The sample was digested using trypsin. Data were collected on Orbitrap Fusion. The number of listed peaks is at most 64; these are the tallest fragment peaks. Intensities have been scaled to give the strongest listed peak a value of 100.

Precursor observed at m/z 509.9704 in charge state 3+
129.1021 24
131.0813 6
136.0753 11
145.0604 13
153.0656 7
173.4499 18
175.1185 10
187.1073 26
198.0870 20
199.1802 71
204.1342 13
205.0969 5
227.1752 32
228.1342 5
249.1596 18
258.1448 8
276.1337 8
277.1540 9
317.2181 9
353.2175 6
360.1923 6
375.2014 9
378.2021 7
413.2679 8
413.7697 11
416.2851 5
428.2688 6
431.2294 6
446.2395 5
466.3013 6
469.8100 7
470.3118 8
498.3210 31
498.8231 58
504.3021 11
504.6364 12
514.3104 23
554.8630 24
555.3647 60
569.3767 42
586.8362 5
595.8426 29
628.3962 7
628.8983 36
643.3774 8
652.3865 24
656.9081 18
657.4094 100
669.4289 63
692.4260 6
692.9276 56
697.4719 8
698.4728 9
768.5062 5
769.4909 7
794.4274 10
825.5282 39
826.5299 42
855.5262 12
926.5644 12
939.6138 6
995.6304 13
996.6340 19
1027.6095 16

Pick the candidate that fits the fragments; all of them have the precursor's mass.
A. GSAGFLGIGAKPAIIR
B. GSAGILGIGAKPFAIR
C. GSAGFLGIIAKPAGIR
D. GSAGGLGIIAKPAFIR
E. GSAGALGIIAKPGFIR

Chosen: A (GSAGFLGIGAKPAIIR). Matches (b and y ions) = 14 for A, 5 for B, 11 for C, 5 for D and 5 for E.

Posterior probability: 99%
Peak identities: b2 (145.0604), y1 (175.1185), b3-H2O (198.0870), internal GIG (228.1342), internal AGF (276.1337), internal GFLG (375.2014), y8 2+ (413.2679), y9 2+ (469.8100), y9 2+ M+1 (470.3118), y10 2+ (498.3210), y11 2+ (554.8630), y5 (569.3767), y12 2+ (628.3962), y13 2+ (656.9081), y14 2+ (692.4260), y6 (697.4719), y7 (768.5062), y8 (825.5282), y10 (995.6304)